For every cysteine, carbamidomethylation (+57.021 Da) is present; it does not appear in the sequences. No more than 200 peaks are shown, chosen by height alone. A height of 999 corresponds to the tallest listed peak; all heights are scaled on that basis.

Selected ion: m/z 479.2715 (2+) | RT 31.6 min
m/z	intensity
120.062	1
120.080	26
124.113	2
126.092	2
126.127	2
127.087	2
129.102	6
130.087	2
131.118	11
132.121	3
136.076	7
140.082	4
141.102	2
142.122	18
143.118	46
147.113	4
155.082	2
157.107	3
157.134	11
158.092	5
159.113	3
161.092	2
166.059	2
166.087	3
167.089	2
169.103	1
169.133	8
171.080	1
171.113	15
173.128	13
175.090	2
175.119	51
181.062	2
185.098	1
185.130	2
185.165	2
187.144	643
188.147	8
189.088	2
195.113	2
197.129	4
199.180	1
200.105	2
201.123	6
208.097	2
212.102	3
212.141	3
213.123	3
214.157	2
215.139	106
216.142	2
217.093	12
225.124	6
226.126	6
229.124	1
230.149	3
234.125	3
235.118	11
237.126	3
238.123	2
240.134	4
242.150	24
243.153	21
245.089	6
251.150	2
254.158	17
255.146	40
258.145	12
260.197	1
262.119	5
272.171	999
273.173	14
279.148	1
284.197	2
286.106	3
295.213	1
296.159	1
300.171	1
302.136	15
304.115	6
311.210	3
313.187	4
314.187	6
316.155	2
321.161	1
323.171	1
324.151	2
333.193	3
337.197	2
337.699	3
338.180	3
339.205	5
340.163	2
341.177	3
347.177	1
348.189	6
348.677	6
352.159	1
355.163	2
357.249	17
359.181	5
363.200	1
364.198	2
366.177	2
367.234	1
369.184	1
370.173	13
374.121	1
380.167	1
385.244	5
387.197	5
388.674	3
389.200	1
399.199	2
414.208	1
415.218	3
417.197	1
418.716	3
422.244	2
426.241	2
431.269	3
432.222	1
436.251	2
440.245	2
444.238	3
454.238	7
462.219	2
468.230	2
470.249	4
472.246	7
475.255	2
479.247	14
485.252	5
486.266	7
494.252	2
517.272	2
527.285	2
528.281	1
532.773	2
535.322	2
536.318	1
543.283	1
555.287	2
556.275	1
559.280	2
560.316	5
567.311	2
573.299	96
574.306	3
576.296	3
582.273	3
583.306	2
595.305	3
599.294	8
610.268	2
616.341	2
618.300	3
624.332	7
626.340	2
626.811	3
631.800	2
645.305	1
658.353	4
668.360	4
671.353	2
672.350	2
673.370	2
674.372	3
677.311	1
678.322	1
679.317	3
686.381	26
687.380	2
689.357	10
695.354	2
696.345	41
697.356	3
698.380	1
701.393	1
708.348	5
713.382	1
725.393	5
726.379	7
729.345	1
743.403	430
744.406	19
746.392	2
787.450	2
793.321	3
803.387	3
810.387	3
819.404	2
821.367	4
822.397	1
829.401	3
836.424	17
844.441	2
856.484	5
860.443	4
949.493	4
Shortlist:
1. TIGISVDPR, probability 99%
PTMs: none
Molecular formula: C41H72N12O14
Precursor error: -0.7 ppm
Intensity explained: 80%
Cleavages seen: 7 of 8
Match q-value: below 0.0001
Source protein: Large ribosomal subunit protein eL13 (Rpl13, P47963)
Position in protein: 93-101
Taxon: Mus musculus
Neutral mass: 956.528 Da
Fragment annotation:
| m/z | ion |
|---|---|
| 175.119 | y(1) |
| 272.171 | y(2) |
| 387.197 | y(3) |
| 486.266 | y(4) |
| 573.299 | y(5) |
| 743.403 | y(7) |
| 856.484 | y(8) |
| 215.139 | b(2) |
| 385.244 | b(4) |
| 157.107 | y(1)-H2O |
| 158.092 | y(1)-NH3 |
| 255.146 | y(2)-NH3 |
| 369.184 | y(3)-H2O |
| 370.173 | y(3)-NH3 |
| 555.287 | y(5)-H2O |
| 556.275 | y(5)-NH3 |
| 725.393 | y(7)-H2O |
| 726.379 | y(7)-NH3 |
| 363.200 | y(7)-H2O(2+) |
| 197.129 | b(2)-H2O |
| 367.234 | b(4)-H2O |
| 668.360 | b(7)-H2O |
| 187.144 | a(2) |
| 357.249 | a(4) |
| 143.118 | internal IG-CO |
| 171.113 | internal IG |
| 173.128 | internal IS-CO |
| 201.123 | internal IS |
| 240.134 | internal GIS-H2O |
| 258.145 | internal GIS |
| 284.197 | internal IGI |
| 302.136 | internal SVD |
| 415.218 | internal ISVD |
| 188.147 | a(2) iso1 |
| 216.142 | b(2) iso1 |
| 273.173 | y(2) iso1 |
| 574.306 | y(5) iso1 |
| 744.406 | y(7) iso1 |
Probably mixed in: ALTSDIFEEQRK [z=3] - y(1) 147.113, b(2) 185.130, y(3) 431.269, y(4) 560.316, y(5) 689.357, y(6) 836.424

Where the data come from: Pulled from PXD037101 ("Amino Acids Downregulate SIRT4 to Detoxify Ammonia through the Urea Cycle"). Species of origin: Mus musculus. Recorded for this sample: material: liver; extract: carbamyl-lysine peptide immunoenrichment. The peptides come from proteins digested with trypsin. Spectra from Orbitrap Fusion Lumos, fragmentation method HCD.